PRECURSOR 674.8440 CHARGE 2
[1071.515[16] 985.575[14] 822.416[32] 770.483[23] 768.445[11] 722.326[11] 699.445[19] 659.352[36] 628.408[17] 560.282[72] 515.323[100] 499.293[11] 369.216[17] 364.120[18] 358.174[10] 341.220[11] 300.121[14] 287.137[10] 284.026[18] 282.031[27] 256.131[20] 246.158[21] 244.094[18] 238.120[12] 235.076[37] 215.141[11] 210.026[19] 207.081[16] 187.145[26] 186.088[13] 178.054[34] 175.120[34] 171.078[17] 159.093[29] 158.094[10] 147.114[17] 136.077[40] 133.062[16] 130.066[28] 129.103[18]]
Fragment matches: 147.11 = y1 +K; 515.32 = y5; 628.41 = y6 +L; 699.45 = y7 +A; 770.48 = y8 +A; 985.58 = y10 +SQ; 235.08 = b2 +M[Oxidation]S; 364.12 = b3 +E; 129.10 = y1-H2O; 341.22 = y7-H2O 2+; 171.08 = b2-CH4SO; 300.12 = b3-CH4SO; 207.08 = a2; 238.12 = int. PSA-H2O; 256.13 = int. PSA; 287.14 = int. SQA; 358.17 = int. SQAA; 369.22 = int. ALPS
Interpretation: M[Oxidation]SESQAALPSALK
P(correct): 0.99
Calculated mass: 1347.6704 Da; Precursor mass error: +2.2 ppm; Explained intensity: 42%; Cleavages seen: 7 of 12; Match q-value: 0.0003; Protein's organism: Homo sapiens; Measured neutral mass: 1347.673 Da; Order not shown by the fragments: M1-S2, S4-Q5, P9-L12

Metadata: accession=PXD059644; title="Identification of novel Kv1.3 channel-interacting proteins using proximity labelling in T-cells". The sample material stems from Homo sapiens. The sample: strain: Jurkat clone E6-1; material: cells; medium: RPMI-1640 with 10% FBS. enzyme=trypsin. Instrument used: Q Exactive. Note that fragments of known charge are reported as if singly charged.